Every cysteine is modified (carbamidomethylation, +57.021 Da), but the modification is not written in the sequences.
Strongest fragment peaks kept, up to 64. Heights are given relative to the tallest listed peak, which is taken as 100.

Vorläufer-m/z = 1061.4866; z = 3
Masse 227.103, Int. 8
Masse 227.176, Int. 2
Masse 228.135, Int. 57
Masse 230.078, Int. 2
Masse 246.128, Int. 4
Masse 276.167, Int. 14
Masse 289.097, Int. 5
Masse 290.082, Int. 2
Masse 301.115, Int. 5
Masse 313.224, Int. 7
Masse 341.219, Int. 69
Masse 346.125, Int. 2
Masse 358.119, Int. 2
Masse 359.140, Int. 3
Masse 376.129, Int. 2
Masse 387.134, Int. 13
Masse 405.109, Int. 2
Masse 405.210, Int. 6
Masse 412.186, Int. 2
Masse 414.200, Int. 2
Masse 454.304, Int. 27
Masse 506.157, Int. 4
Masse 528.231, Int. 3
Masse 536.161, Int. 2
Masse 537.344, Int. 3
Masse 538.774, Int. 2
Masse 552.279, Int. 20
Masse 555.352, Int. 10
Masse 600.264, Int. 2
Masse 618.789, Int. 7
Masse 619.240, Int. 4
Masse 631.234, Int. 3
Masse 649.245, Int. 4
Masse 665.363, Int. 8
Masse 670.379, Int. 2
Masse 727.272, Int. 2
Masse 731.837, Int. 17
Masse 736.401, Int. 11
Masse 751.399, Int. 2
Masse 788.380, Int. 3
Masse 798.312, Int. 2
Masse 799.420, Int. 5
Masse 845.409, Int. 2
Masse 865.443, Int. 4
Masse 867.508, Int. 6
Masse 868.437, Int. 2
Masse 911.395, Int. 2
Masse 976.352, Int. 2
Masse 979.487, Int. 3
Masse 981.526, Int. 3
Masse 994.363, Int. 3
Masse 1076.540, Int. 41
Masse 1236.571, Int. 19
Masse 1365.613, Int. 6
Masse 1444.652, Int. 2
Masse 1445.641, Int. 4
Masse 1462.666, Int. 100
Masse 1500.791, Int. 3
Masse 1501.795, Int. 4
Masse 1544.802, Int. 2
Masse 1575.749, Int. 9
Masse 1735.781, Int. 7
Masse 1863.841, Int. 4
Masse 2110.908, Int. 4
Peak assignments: y2 276.17 | y3 405.21 | y4 552.28 | y5 665.36 | y6 736.40 | y7 865.44 | y8 979.49 | y9 1076.54 | y9^2+ 538.77 | y10 1236.57 | y10^2+ 618.79 | y11 1365.61 | y12 1462.67 | y12^2+ 731.84 | y13 1575.75 | y13^2+ 788.38 | y14 1735.78 | y16 1863.84 | y18 2110.91 | b2 228.14 | b3 341.22 | b4 454.30 | b5 555.35 | b6 670.38 | b7 799.42 | y12-H2O 1444.65 | y12-NH3 1445.64 | b5-H2O 537.34 | a3 313.22 | int. PE 227.10 | int. LL 227.18 | int. CGA 289.10 | int. EC 290.08 | int. TDE 346.13 | int. SCGA 376.13 | int. PEC 387.13 | int. DEC 405.11 | int. PNEA 412.19 | int. TDEC 506.16 | int. PECPNE 727.27
Best candidate: (+43.01)-ALLITDECISCGACLPECPNEAIFETR
Match probability: 85%
Also possible: -
Mods: carbamylation on the N-terminus | Formula: C132H212N36O47S4 | Calculated monoisotopic mass: 3181.4188 Da | Precursor error: +6.0 ppm | Backbone bonds with an ion: 21 of 26 | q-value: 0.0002 | Taxon: Candidatus Nitrospira | Order not shown by the fragments: A1-L2, C8-I9, S10-C11, G12-A13, T26-R27

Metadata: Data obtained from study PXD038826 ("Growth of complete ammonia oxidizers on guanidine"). The biological source of the sample is Candidatus Nitrospira inopinata. Proteins were cut into peptides with trypsin. MS/MS on Q Exactive HF, fragmentation by HCD.